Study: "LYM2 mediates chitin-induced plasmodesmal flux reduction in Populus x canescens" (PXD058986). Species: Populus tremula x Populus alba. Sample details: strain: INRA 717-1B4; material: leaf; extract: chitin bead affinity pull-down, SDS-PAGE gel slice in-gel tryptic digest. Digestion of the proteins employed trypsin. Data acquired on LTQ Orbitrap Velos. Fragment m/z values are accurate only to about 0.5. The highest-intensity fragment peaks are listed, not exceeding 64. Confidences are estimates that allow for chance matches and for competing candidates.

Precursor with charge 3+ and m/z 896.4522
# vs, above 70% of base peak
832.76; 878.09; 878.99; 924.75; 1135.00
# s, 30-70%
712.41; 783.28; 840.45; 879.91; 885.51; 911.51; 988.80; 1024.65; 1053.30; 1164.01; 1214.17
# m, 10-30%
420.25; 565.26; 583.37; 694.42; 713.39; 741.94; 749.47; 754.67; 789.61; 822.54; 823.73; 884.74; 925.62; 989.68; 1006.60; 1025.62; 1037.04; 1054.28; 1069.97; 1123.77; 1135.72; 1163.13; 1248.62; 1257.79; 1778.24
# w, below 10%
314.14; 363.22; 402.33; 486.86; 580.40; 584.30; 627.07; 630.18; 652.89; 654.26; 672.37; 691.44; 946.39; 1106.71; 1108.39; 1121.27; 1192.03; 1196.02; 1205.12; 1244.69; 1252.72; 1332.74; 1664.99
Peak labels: y3 +TSR (363.22) | y4 +G (420.25) | y5 +Y (583.37) | y6 +E (712.41) | y7 +Q (840.45) | y8 +A (911.51) | y9 +I (1024.65) | y10 +V (1123.77) | y11 +E (1252.72) | y11 2+ (627.07) | b15 2+ (783.28) | b16 2+ +V (832.76) | b18 2+ +IA (924.75) | b19 2+ +Q (988.80) | b20 2+ +E (1053.30) | b21 2+ +Y (1135.00) | b22 2+ +G (1163.13) | y4-H2O (402.33) | y5-H2O (565.26) | y6-H2O (694.42) | y7-H2O (822.54) | y9-H2O (1006.60) | y10-NH3 (1106.71) | b13-H2O 2+ (652.89) | b16-H2O 2+ (823.73) | y5 13C (584.30) | y6 13C (713.39) | y9 13C (1025.62)
Potential peptides: {"VVHYGHVVEAGSSLEVIAQEYGTSR": "90%"}
Elemental formula: C118H183N33O39
Error: -0.1 ppm
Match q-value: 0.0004
From protein: Uncharacterized protein (D5086_018713, A0ACC4BSJ6)
Location: 316-340
Precursor neutral mass: 2686.335 Da